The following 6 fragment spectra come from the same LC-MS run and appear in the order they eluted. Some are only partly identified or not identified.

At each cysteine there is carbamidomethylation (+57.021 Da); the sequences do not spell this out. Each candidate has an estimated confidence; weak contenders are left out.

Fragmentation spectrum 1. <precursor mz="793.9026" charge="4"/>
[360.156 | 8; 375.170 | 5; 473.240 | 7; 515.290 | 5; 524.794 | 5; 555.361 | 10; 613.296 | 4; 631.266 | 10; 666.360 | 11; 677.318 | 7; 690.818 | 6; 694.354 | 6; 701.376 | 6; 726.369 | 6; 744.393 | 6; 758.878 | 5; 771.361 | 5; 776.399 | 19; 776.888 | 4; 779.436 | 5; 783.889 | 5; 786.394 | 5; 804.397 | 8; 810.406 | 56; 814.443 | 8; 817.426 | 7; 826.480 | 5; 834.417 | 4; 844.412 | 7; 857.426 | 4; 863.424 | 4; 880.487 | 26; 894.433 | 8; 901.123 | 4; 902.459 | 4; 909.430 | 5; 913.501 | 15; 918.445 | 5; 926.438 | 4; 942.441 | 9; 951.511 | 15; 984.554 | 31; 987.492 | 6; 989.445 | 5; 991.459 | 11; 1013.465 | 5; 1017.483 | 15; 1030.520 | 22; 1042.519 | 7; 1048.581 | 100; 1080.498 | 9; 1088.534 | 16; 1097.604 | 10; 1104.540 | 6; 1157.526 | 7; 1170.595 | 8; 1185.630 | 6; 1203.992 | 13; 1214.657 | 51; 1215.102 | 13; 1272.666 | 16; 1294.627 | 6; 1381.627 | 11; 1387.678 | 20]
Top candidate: LPFDLGTPGVDSSEKLEN[+0.9840]SHPATLYQTVR
Est. probability: 90%
Chemical formula: C140H218N36O48 | Neutral mass: 3171.581 Da | Order not fixed by the main ion series: L1-D4, L5-T7, P8-V10, D11-S12, S13-L16, Y25-R29
Interpreted peaks:
[360.156 | 8 (int. PFD); 375.170 | 5 (unknown); 473.240 | 7 (b4); 515.290 | 5 (unknown); 524.794 | 5 (y9²⁺); 555.361 | 10 (unknown); 613.296 | 4 (unknown); 631.266 | 10 (unknown); 666.360 | 11 (y5); 677.318 | 7 (unknown); 690.818 | 6 (unknown); 694.354 | 6 (y12²⁺); 701.376 | 6 (unknown); 726.369 | 6 (b7-H2O); 744.393 | 6 (b7); 758.878 | 5 (y13²⁺); 771.361 | 5 (unknown); 776.399 | 19 (unknown); 776.888 | 4 (unknown); 779.436 | 5 (y6); 783.889 | 5 (unknown); 786.394 | 5 (unknown); 804.397 | 8 (unknown); 810.406 | 56 (y22³⁺); 814.443 | 8 (unknown); 817.426 | 7 (unknown); 826.480 | 5 (unknown); 834.417 | 4 (unknown); 844.412 | 7 (unknown); 857.426 | 4 (unknown); 863.424 | 4 (unknown); 880.487 | 26 (y7); 894.433 | 8 (unknown); 901.123 | 4 (unknown); 902.459 | 4 (unknown); 909.430 | 5 (unknown); 913.501 | 15 (unknown); 918.445 | 5 (unknown); 926.438 | 4 (unknown); 942.441 | 9 (b18-NH3²⁺); 951.511 | 15 (y8); 984.554 | 31 (unknown); 987.492 | 6 (y17²⁺); 989.445 | 5 (unknown); 991.459 | 11 (unknown); 1013.465 | 5 (unknown); 1017.483 | 15 (unknown); 1030.520 | 22 (unknown); 1042.519 | 7 (unknown); 1048.581 | 100 (y9); 1080.498 | 9 (unknown); 1088.534 | 16 (y19²⁺); 1097.604 | 10 (unknown); 1104.540 | 6 (unknown); 1157.526 | 7 (unknown); 1170.595 | 8 (unknown); 1185.630 | 6 (y10); 1203.992 | 13 (unknown); 1214.657 | 51 (unknown); 1215.102 | 13 (y22²⁺); 1272.666 | 16 (y11); 1294.627 | 6 (unknown); 1381.627 | 11 (unknown); 1387.678 | 20 (y12)]

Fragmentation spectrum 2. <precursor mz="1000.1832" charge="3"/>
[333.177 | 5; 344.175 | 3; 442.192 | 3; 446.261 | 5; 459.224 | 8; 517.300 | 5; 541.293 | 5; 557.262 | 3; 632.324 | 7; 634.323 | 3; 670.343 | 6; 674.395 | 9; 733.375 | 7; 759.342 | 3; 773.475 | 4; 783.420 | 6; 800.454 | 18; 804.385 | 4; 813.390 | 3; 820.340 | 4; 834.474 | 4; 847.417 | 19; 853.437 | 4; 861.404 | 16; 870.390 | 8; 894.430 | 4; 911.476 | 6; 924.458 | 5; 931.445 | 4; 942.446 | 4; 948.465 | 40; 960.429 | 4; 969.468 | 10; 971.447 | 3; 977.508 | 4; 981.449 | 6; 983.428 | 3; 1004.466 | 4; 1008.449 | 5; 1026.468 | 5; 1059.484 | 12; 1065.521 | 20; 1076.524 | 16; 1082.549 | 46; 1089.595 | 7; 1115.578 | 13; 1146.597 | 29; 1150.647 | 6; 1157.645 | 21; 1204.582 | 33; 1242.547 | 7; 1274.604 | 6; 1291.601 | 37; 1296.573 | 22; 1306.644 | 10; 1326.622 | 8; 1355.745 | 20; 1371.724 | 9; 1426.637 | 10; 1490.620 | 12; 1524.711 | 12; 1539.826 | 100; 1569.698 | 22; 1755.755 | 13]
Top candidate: QEPSQETQTSTLKPSPTPLFPCVIVGR selected as M+1
Est. probability: 80%
Neutral mass: 2997.528 Da (M+1 peak)
Interpreted peaks:
[333.177 | 5 (unknown); 344.175 | 3 (unknown); 442.192 | 3 (b4); 446.261 | 5 (unknown); 459.224 | 8 (unknown); 517.300 | 5 (unknown); 541.293 | 5 (unknown); 557.262 | 3 (unknown); 632.324 | 7 (unknown); 634.323 | 3 (unknown); 670.343 | 6 (unknown); 674.395 | 9 (unknown); 733.375 | 7 (unknown); 759.342 | 3 (unknown); 773.475 | 4 (unknown); 783.420 | 6 (y7-NH3); 800.454 | 18 (unknown); 804.385 | 4 (unknown); 813.390 | 3 (b15-NH3²⁺); 820.340 | 4 (unknown); 834.474 | 4 (y15²⁺); 847.417 | 19 (unknown); 853.437 | 4 (unknown); 861.404 | 16 (unknown); 870.390 | 8 (unknown); 894.430 | 4 (unknown); 911.476 | 6 (unknown); 924.458 | 5 (unknown); 931.445 | 4 (unknown); 942.446 | 4 (unknown); 948.465 | 40 (unknown); 960.429 | 4 (unknown); 969.468 | 10 (b18²⁺); 971.447 | 3 (unknown); 977.508 | 4 (unknown); 981.449 | 6 (unknown); 983.428 | 3 (unknown); 1004.466 | 4 (unknown); 1008.449 | 5 (unknown); 1026.468 | 5 (unknown); 1059.484 | 12 (unknown); 1065.521 | 20 (unknown); 1076.524 | 16 (unknown); 1082.549 | 46 (unknown); 1089.595 | 7 (unknown); 1115.578 | 13 (unknown); 1146.597 | 29 (unknown); 1150.647 | 6 (unknown); 1157.645 | 21 (y10); 1204.582 | 33 (unknown); 1242.547 | 7 (unknown); 1274.604 | 6 (unknown); 1291.601 | 37 (unknown); 1296.573 | 22 (unknown); 1306.644 | 10 (unknown); 1326.622 | 8 (unknown); 1355.745 | 20 (y12); 1371.724 | 9 (unknown); 1426.637 | 10 (unknown); 1490.620 | 12 (unknown); 1524.711 | 12 (unknown); 1539.826 | 100 (y14); 1569.698 | 22 (unknown); 1755.755 | 13 (unknown)]

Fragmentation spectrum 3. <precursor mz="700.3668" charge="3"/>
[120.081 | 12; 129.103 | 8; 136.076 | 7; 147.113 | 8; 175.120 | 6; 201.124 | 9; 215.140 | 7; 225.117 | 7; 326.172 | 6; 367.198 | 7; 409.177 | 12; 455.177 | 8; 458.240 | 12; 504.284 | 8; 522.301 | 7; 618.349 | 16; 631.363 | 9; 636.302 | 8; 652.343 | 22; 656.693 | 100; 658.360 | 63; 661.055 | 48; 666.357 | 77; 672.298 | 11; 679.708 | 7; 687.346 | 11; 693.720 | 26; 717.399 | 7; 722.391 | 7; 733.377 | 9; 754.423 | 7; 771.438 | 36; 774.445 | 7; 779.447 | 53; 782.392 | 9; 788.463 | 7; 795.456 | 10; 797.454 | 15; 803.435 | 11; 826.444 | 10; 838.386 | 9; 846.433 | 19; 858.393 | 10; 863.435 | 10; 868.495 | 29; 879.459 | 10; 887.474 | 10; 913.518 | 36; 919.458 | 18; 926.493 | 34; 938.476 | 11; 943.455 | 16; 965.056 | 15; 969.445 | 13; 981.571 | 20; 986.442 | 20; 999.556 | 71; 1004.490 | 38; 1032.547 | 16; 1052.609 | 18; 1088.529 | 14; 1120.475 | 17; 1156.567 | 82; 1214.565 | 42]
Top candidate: LPIDVDEM[+15.9949]GIDLLSLSSHK selected as M+1
Est. probability: 80%
Neutral mass: 2098.079 Da (M+1 peak)
Interpreted peaks:
[120.081 | 12 (unknown); 129.103 | 8 (y1-H2O); 136.076 | 7 (unknown); 147.113 | 8 (y1); 175.120 | 6 (unknown); 201.124 | 9 (unknown); 215.140 | 7 (unknown); 225.117 | 7 (unknown); 326.172 | 6 (int. PID); 367.198 | 7 (unknown); 409.177 | 12 (unknown); 455.177 | 8 (unknown); 458.240 | 12 (y4); 504.284 | 8 (unknown); 522.301 | 7 (unknown); 618.349 | 16 (unknown); 631.363 | 9 (unknown); 636.302 | 8 (unknown); 652.343 | 22 (unknown); 656.693 | 100 (unknown); 658.360 | 63 (y6); 661.055 | 48 (unknown); 666.357 | 77 (unknown); 672.298 | 11 (unknown); 679.708 | 7 (unknown); 687.346 | 11 (unknown); 693.720 | 26 (unknown); 717.399 | 7 (unknown); 722.391 | 7 (unknown); 733.377 | 9 (unknown); 754.423 | 7 (y7-NH3); 771.438 | 36 (y7); 774.445 | 7 (unknown); 779.447 | 53 (unknown); 782.392 | 9 (b7); 788.463 | 7 (unknown); 795.456 | 10 (unknown); 797.454 | 15 (unknown); 803.435 | 11 (unknown); 826.444 | 10 (unknown); 838.386 | 9 (unknown); 846.433 | 19 (unknown); 858.393 | 10 (unknown); 863.435 | 10 (unknown); 868.495 | 29 (unknown); 879.459 | 10 (unknown); 887.474 | 10 (unknown); 913.518 | 36 (unknown); 919.458 | 18 (unknown); 926.493 | 34 (unknown); 938.476 | 11 (unknown); 943.455 | 16 (unknown); 965.056 | 15 (unknown); 969.445 | 13 (unknown); 981.571 | 20 (unknown); 986.442 | 20 (b9); 999.556 | 71 (y9); 1004.490 | 38 (unknown); 1032.547 | 16 (unknown); 1052.609 | 18 (unknown); 1088.529 | 14 (unknown); 1120.475 | 17 (unknown); 1156.567 | 82 (unknown); 1214.565 | 42 (b11)]

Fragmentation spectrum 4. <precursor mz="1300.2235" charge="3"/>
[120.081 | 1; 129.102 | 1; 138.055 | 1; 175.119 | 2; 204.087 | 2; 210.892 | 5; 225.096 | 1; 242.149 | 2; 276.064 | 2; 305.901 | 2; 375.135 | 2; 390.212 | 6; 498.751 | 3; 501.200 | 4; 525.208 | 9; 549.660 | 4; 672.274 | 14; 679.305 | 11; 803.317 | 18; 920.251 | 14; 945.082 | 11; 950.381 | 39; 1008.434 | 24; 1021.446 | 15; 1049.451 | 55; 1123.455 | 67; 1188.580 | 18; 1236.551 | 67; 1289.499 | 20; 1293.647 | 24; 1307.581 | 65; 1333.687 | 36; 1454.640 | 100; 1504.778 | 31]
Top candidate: SHNDAFMFVCSSNDGSALQCDVFALDNTNSSDGWK selected as M+2
Est. probability: 85%
Chemical formula: C163H238N46O60S3 | Organism: Toxoplasma gondii | Neutral mass: 3897.649 Da (M+2 peak) | Order not fixed by the main ion series: S1-H2, N3-A5, C10-V22, N27-N29, S30-D32, G33-K35
Interpreted peaks:
[120.081 | 1 (Imm-F); 129.102 | 1 (y1-H2O); 138.055 | 1 (unknown); 175.119 | 2 (unknown); 204.087 | 2 (unknown); 210.892 | 5 (unknown); 225.096 | 1 (b2); 242.149 | 2 (int. LQ); 276.064 | 2 (int. CD); 305.901 | 2 (unknown); 375.135 | 2 (int. CDV); 390.212 | 6 (y3); 498.751 | 3 (unknown); 501.200 | 4 (unknown); 525.208 | 9 (b5); 549.660 | 4 (unknown); 672.274 | 14 (b6); 679.305 | 11 (y6); 803.317 | 18 (b7); 920.251 | 14 (unknown); 945.082 | 11 (unknown); 950.381 | 39 (b8); 1008.434 | 24 (y9); 1021.446 | 15 (unknown); 1049.451 | 55 (b9); 1123.455 | 67 (y10); 1188.580 | 18 (unknown); 1236.551 | 67 (y11); 1289.499 | 20 (unknown); 1293.647 | 24 (unknown); 1307.581 | 65 (y12); 1333.687 | 36 (unknown); 1454.640 | 100 (y13); 1504.778 | 31 (unknown)]

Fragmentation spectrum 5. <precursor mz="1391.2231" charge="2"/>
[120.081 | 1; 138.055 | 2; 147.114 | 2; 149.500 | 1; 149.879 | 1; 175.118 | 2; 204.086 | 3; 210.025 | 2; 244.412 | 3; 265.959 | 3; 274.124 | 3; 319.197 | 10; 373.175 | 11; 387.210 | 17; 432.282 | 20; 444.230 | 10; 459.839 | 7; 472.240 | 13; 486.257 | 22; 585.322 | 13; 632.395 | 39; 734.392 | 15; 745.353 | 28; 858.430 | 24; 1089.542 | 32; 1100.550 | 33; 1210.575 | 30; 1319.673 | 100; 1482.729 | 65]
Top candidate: ISDVAVCLLQQAYGGGSSDNITVLATK selected as M+1
Est. probability: 90%
Chemical formula: C119H198N32O42S | Neutral mass: 2780.432 Da (M+1 peak) | Order not fixed by the main ion series: I1-A5, L9-A12, G14-I21, T22-V23, A25-T26
Interpreted peaks:
[120.081 | 1 (unknown); 138.055 | 2 (unknown); 147.114 | 2 (y1); 149.500 | 1 (unknown); 149.879 | 1 (unknown); 175.118 | 2 (unknown); 204.086 | 3 (unknown); 210.025 | 2 (unknown); 244.412 | 3 (unknown); 265.959 | 3 (unknown); 274.124 | 3 (int. CL); 319.197 | 10 (y3); 373.175 | 11 (unknown); 387.210 | 17 (unknown); 432.282 | 20 (y4); 444.230 | 10 (unknown); 459.839 | 7 (unknown); 472.240 | 13 (unknown); 486.257 | 22 (b5); 585.322 | 13 (b6); 632.395 | 39 (y6); 734.392 | 15 (unknown); 745.353 | 28 (b7); 858.430 | 24 (b8); 1089.542 | 32 (y21-H2O²⁺); 1100.550 | 33 (unknown); 1210.575 | 30 (unknown); 1319.673 | 100 (y14); 1482.729 | 65 (y15)]

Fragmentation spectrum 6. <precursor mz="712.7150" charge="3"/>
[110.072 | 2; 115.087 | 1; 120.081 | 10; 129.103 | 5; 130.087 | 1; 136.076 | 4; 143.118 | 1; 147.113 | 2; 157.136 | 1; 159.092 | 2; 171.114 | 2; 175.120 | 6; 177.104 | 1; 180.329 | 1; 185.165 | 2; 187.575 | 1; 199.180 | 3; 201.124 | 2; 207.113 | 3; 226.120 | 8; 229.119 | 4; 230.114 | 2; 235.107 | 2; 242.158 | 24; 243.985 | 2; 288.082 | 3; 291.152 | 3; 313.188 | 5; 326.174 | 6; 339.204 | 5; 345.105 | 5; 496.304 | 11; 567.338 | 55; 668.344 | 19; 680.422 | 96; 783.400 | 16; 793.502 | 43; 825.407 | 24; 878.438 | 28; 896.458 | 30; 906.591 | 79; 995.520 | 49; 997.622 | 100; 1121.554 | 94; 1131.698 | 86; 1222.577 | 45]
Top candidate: FGN[+0.9840]GDVIWDPQLILAALHR
Est. probability: 90%
Chemical formula: C99H150N26O27 | Neutral mass: 2135.123 Da | Order not fixed by the main ion series: F1-D9, P10-Q11, A16-H18
Interpreted peaks:
[110.072 | 2 (Imm-H); 115.087 | 1 (unknown); 120.081 | 10 (Imm-F); 129.103 | 5 (unknown); 130.087 | 1 (unknown); 136.076 | 4 (unknown); 143.118 | 1 (unknown); 147.113 | 2 (unknown); 157.136 | 1 (unknown); 159.092 | 2 (Imm-W); 171.114 | 2 (unknown); 175.120 | 6 (y1); 177.104 | 1 (a2); 180.329 | 1 (unknown); 185.165 | 2 (unknown); 187.575 | 1 (unknown); 199.180 | 3 (unknown); 201.124 | 2 (unknown); 207.113 | 3 (unknown); 226.120 | 8 (int. PQ); 229.119 | 4 (unknown); 230.114 | 2 (unknown); 235.107 | 2 (unknown); 242.158 | 24 (unknown); 243.985 | 2 (unknown); 288.082 | 3 (int. N[+0.9840]GD); 291.152 | 3 (unknown); 313.188 | 5 (unknown); 326.174 | 6 (unknown); 339.204 | 5 (int. PQL); 345.105 | 5 (int. GN[+0.9840]GD); 496.304 | 11 (y4); 567.338 | 55 (y5); 668.344 | 19 (unknown); 680.422 | 96 (y6); 783.400 | 16 (unknown); 793.502 | 43 (y7); 825.407 | 24 (unknown); 878.438 | 28 (unknown); 896.458 | 30 (unknown); 906.591 | 79 (y8); 995.520 | 49 (unknown); 997.622 | 100 (unknown); 1121.554 | 94 (unknown); 1131.698 | 86 (y10); 1222.577 | 45 (unknown)]

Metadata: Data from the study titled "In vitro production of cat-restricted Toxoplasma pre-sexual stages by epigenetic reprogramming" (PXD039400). The study's record names Homo sapiens and Toxoplasma gondii RH. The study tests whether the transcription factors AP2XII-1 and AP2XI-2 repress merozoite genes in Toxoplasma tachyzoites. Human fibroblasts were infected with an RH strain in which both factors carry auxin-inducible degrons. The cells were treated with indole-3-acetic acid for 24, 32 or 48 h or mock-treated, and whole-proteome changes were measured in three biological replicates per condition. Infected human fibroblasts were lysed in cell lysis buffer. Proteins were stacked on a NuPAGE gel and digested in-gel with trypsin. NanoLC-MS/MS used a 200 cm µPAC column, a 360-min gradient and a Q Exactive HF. Digestion was done with trypsin. MS used: Q Exactive HF.